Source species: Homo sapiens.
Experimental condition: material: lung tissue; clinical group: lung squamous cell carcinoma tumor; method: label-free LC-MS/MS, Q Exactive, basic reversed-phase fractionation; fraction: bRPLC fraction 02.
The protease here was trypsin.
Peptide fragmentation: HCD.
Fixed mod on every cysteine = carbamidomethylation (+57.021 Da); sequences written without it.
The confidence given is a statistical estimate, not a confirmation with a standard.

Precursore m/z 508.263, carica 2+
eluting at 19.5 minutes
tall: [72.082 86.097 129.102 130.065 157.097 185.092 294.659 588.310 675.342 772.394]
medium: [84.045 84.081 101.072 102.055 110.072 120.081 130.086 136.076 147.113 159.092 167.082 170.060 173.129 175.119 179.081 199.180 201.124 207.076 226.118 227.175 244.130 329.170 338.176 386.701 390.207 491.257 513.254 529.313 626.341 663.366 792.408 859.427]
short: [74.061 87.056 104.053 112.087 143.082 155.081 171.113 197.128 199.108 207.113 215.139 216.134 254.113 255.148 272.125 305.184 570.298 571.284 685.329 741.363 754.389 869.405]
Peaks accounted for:
T immonium: 74.061
Q-NH3 immonium: 84.045
L/I immonium: 86.097
Q immonium: 101.072
R-NH3 immonium: 112.087
a1: 129.102
b1: 157.097
int. SP-H2O: 167.082
int. PT-CO: 171.113
y1: 175.119
int. SP: 185.092
int. PT: 199.108
a2: 216.134
b2-H2O: 226.118
b2: 244.130
int. SPS-H2O: 254.113
int. SPS: 272.125
y5 2+: 294.659
y6-H2O 2+: 329.170
y6 2+: 338.176
y7 2+: 386.701
y3: 390.207
y4: 491.257
y5-H2O: 570.298
y5-NH3: 571.284
y5: 588.310
y6: 675.342
y7-H2O: 754.389
y7: 772.394
y8: 859.427
Likeliest peptide: (+43.01)-LSPSPTSQR [99%]
Mods: carbamylation on the N-terminus | Elemental formula: C41H70N14O16 | Calculated monoisotopic mass: 1014.5094 Da | Protein: Prelamin-A/C (LMNA, P02545) | Residues: 389-397